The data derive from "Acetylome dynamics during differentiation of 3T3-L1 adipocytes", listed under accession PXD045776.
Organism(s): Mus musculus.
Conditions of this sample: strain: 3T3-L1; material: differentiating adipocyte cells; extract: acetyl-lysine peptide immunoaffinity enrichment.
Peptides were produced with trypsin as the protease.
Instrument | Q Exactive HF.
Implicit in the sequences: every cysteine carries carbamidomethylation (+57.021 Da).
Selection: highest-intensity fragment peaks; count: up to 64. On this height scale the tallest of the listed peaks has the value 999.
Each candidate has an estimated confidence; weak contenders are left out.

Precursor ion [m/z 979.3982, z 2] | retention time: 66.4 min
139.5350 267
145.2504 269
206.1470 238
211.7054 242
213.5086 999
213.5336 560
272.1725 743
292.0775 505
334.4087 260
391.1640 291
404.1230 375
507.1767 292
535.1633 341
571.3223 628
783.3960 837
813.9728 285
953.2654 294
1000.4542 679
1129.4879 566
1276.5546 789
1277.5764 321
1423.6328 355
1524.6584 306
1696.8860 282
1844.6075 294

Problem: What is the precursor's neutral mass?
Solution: The calculation (m/z − 1.00728) × 2 returns 1956.782 Da.

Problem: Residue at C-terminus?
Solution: Arginine, R.

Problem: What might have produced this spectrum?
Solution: MCNEFFEGCPDK[+42.0106]EPR
Confidence in the match: 99%

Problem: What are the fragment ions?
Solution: y6+ = 783.3960, y10+ = 1276.5546, y2+ = 272.1725, y8+ = 1000.4542, y4+ = 571.3223, y9+ = 1129.4879, b2+ = 292.0775, int. CNE = 404.1230, y11+ = 1423.6328, b4+ = 535.1633, int. NEF = 391.1640